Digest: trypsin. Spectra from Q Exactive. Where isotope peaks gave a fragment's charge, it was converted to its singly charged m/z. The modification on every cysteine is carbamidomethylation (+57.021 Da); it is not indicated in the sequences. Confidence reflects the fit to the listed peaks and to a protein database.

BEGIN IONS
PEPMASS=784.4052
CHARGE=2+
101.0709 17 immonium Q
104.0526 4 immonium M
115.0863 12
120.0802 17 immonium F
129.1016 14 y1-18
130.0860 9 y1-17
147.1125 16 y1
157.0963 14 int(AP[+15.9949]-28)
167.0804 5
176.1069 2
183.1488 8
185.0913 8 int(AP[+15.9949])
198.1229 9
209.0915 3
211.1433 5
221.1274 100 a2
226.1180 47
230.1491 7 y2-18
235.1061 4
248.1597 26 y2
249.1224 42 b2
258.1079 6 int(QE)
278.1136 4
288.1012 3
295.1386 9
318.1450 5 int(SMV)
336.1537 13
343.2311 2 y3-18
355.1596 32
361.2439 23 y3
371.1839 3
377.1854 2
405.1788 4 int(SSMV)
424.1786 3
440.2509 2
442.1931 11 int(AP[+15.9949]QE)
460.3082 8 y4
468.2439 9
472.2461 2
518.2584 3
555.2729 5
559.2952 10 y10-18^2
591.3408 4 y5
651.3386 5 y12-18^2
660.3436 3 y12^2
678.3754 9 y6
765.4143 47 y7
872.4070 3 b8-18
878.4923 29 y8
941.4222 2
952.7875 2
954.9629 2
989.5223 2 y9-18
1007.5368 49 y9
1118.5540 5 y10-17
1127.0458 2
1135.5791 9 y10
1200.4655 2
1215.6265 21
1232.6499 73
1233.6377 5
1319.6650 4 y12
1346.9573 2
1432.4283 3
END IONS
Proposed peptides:
* TFAP[+15.9949]QEISSMVLTK (leaning)
Measured neutral mass: 1566.796 Da